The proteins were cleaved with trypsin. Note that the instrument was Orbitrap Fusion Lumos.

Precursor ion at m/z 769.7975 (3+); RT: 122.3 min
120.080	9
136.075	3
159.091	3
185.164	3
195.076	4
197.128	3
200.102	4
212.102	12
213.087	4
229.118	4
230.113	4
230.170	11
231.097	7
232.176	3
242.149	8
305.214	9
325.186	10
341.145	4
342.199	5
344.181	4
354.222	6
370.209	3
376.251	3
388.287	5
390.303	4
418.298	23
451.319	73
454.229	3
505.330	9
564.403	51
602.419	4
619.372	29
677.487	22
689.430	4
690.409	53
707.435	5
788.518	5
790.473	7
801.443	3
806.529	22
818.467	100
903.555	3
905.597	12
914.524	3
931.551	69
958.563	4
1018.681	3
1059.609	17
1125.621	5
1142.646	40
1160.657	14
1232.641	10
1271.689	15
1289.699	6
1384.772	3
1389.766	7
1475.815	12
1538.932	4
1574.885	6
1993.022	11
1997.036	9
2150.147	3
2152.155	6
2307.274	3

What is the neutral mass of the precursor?
2306.371 Da, calculated as (m/z − 1.00728) × 3.

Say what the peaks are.
200.102 → internal AQ
212.102 → internal QT-H2O
213.087 → internal TE-H2O
229.118 → internal VE
230.113 → internal QT
231.097 → internal TE
242.149 → internal QL
305.214 → tag ion
342.199 → internal ELV
344.181 → internal TEL
370.209 → internal QLQ
390.303 → a1
418.298 → b1
451.319 → y1
505.330 → b2
564.403 → y2
619.372 → b3
677.487 → y3
690.409 → b4
788.518 → y4-H2O
790.473 → a5
801.443 → b5-NH3
806.529 → y4
818.467 → b5
903.555 → a6
905.597 → y5
914.524 → b6-NH3
931.551 → b6
1018.681 → y6
1059.609 → b7
1142.646 → b8-H2O
1160.657 → b8
1271.689 → b9-H2O
1289.699 → b9
1384.772 → b10-H2O

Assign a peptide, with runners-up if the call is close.
(tmtpro)-ISNAQLQTELVEILK(tmtpro)
Confidence: 99%
Other contenders: none

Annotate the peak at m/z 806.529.
Assignment for m/z 806.529: y4, i.e. the last 4 residues (EILK), charge 1+.

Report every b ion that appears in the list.
b1, b2, b3, b4, b5, b6, b7, b8 and b9.

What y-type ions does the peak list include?
y1, y2, y3, y4, y5 and y6.

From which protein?
Cullin-5 (Cul5, Q9D5V5), residues 729 to 743.